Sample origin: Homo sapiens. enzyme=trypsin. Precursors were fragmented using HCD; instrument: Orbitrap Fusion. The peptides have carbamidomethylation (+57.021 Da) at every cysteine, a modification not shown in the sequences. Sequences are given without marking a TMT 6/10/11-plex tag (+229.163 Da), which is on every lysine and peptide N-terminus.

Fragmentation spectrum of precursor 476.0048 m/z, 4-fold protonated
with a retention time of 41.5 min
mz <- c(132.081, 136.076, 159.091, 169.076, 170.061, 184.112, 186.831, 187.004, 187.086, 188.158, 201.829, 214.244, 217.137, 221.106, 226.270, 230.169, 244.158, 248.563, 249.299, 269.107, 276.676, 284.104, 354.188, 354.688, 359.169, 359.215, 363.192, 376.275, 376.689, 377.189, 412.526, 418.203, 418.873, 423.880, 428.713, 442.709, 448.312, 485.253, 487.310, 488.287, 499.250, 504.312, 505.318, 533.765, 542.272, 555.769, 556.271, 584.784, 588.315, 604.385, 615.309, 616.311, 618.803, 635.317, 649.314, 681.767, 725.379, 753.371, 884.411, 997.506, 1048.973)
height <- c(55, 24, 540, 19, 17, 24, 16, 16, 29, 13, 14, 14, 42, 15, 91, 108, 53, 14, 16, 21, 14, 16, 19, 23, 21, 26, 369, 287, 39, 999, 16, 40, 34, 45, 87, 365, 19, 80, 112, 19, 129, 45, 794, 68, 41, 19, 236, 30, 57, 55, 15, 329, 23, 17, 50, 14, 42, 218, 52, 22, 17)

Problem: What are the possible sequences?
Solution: EQEHMINWVEK
Match confidence: very strong
Not ruled out: none found

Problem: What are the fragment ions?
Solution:
159.091 → Imm-W
230.169 → intact tag
244.158 → y2-H2O++
269.107 → HM internal
359.215 → b1
376.275 → y1
377.189 → b4++
442.709 → b5++
487.310 → y2-H2O
488.287 → y2-NH3
499.250 → b6++
505.318 → y2
556.271 → b7++
588.315 → a3
604.385 → y3
616.311 → b3
649.314 → b8++
725.379 → a4
753.371 → b4
884.411 → b5

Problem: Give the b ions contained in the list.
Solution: b1, b3, b4, b5, b6, b7 and b8.

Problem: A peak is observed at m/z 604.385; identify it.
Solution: Ion y3 is the peak at m/z 604.385: the last 3 residues (VEK), charge 1+.

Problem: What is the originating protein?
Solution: ATP synthase peripheral stalk subunit b, mitochondrial (ATP5PB, P24539), residues 211 to 221.